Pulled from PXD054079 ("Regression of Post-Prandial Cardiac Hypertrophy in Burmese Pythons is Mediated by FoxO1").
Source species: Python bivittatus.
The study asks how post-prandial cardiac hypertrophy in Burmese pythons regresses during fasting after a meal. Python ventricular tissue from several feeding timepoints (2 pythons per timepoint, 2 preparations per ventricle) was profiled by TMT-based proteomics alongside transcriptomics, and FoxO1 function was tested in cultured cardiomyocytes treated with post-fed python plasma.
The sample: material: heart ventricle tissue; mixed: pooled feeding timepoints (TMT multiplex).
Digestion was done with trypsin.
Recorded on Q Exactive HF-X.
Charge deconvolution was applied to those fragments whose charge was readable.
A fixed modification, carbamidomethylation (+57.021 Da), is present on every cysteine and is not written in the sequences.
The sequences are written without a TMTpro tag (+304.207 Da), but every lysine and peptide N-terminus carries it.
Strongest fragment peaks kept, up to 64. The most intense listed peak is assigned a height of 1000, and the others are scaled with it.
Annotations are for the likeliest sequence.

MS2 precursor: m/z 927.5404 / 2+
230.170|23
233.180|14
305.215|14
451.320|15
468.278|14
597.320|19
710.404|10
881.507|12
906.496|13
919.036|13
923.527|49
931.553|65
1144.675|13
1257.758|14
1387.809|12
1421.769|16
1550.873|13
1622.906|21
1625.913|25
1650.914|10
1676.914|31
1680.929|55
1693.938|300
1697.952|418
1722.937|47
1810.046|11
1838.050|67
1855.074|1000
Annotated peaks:
- 451.320: y1
- 931.553: y6
- 1144.675: y8
- 1257.758: y9
- 468.278: b1
- 597.320: b2
- 710.404: b3
- 923.527: b5
- 906.496: b5-NH3
- 919.036: p-NH3++
- 305.215: intact tag
Likeliest peptide: YELGRPPANTK, fairly confident, 90%
Molecular formula: C71[13C]14H138N18[15N]4O23
Calculated monoisotopic mass: 1853.0656 Da
Share of listed intensity explained: 10%
Cleavages seen: 5 of 10
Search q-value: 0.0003
Species: Python bivittatus
Residues whose order the peaks leave open: G4-R5, P6-T10